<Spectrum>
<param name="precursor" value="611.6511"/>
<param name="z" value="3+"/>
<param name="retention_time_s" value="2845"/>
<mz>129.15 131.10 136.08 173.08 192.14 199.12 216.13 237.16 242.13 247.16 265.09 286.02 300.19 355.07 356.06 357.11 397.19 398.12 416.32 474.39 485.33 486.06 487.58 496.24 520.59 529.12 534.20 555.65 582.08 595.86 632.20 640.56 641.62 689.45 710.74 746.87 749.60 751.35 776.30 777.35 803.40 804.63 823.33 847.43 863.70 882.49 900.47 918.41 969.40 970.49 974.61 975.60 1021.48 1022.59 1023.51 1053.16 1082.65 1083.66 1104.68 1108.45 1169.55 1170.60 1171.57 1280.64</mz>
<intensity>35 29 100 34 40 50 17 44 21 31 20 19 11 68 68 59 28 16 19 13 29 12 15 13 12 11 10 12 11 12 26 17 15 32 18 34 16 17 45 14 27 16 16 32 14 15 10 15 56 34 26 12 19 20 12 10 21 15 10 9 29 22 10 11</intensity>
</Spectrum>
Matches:
1) YTASLQSLSEQEVHLK 0.99
PTMs: none; Calculated monoisotopic mass: 1831.9316 Da; Intensity explained: 37%; Backbone bonds with an ion: 8 of 15; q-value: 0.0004; Observed mass: 1831.931 Da
Ions assigned: 397.19 (y3); 199.12 (y3^2+); 496.24 (y4); 882.49 (y7); 969.40 (y8); 485.33 (y8^2+); 1082.65 (y9); 1169.55 (y10); 749.60 (y13^2+); 265.09 (b2); 751.35 (b7); 129.15 (y1-H2O); 242.13 (y2-H2O); 595.86 (b11-H2O^2+); 237.16 (a2); 136.08 (imm(Y)); 970.49 (y8 M+1); 1083.66 (y9 M+1); 1170.60 (y10 M+1)

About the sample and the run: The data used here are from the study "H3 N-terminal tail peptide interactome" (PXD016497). The biological source of the sample is Xenopus laevis. The enzyme used for digestion was trypsin. Instrument: Orbitrap Fusion (fragmentation by HCD). Fragments were measured at unit resolution, so match them within 0.5 m/z.